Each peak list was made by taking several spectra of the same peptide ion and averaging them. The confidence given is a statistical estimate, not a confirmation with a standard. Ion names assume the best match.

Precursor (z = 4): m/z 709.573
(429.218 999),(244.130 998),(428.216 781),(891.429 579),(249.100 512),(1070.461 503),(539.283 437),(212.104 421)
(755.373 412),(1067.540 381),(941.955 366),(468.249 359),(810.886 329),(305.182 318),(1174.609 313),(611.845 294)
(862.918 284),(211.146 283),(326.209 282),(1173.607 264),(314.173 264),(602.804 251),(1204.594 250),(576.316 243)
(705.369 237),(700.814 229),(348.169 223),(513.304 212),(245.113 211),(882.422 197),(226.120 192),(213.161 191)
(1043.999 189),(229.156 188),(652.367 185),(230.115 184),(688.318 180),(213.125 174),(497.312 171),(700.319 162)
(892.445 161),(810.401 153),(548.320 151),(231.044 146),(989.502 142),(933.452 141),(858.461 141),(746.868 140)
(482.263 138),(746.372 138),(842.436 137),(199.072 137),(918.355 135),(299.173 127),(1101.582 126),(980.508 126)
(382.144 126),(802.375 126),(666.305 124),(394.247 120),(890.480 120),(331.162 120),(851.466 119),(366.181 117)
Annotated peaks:
305.182,y3 +GTK
468.249,y4 +Y
539.283,y5 +A
652.367,y6 +I
851.466,y8 +QA
980.508,y9 +E
1067.540,y10 +S
1204.594,y11 +H
602.804,y11++
755.373,y14++ +GTF
862.918,y16++ +SQ
891.429,y17++ +G
941.955,y18++ +T
1043.999,y20++ +GF
213.161,b2 +VI
746.372,y14-H2O++
810.401,y15-H2O++
810.886,y15-NH3++
882.422,y17-H2O++
746.868,y14-H2O++ M+1
Assignment: VIC(+305.07)QGFTGSQGTFHSEQAIAYGTK
Estimated confidence: 0.99
PTMs: glutathionylation on C3
Bonds covered: 14 of 23
Residues whose order the peaks leave open: V1-I2, C3-Q4, G5-F6, S9-Q10, G11-F13, Q17-A18, G22-K24

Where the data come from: The biological material was derived from Escherichia coli. The experiment used HCD for fragmentation.